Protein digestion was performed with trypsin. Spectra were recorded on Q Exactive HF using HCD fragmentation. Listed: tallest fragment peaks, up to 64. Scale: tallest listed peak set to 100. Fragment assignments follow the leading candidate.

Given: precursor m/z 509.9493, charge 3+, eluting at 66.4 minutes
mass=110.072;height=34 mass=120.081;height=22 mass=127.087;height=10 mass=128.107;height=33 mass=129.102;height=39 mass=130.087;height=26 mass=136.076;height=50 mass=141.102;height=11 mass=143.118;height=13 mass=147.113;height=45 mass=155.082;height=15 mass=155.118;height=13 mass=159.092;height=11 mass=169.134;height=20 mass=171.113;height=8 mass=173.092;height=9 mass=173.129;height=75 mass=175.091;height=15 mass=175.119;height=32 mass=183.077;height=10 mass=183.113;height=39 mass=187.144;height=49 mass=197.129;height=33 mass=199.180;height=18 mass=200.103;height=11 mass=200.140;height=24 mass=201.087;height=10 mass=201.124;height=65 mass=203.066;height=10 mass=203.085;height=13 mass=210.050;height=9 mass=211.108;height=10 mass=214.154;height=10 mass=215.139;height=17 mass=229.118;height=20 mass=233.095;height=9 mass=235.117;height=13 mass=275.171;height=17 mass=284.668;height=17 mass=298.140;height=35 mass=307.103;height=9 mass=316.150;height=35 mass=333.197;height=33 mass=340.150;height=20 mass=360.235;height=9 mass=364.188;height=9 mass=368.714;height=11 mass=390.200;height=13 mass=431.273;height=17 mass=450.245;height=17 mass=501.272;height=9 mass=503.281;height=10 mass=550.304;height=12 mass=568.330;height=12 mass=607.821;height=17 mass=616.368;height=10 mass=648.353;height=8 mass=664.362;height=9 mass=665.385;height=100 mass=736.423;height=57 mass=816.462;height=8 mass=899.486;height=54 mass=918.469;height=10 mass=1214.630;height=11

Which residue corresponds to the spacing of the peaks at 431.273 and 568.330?
Delta = 137.057; match: histidine (H) (residue mass 137.059).

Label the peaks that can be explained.
y_1 (175.119); y_3 (360.235); y_4 (431.273); y_5 (568.330); y_5^2 (284.668); y_6 (665.385); y_6^2 (333.197); y_7 (736.423); y_7^2 (368.714); y_8 (899.486); y_8^2 (450.245); y_10^2 (550.304); y_11 (1214.630); y_11^2 (607.821); y_12^2 (664.362); b_2 (201.124); y_6-NH3 (648.353); b_2-H2O (183.113); a_2 (173.129); internal TL-CO (187.144); internal TL-H2O (197.129); internal DS (203.066); internal TL (215.139); internal LD (229.118); internal PH (235.117); internal LDS-H2O (298.140); internal LDS (316.150); internal SLY (364.188); imm H (110.072); imm Y (136.076)

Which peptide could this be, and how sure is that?
VTLDSLYAPHAGKR
Confidence: 0.99
Competing matches: none in contention

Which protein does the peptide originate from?
Probable voltage-dependent anion-selective channel (vdac-1, Q21752, Caenorhabditis elegans), residues 98 to 111.

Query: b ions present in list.
b2.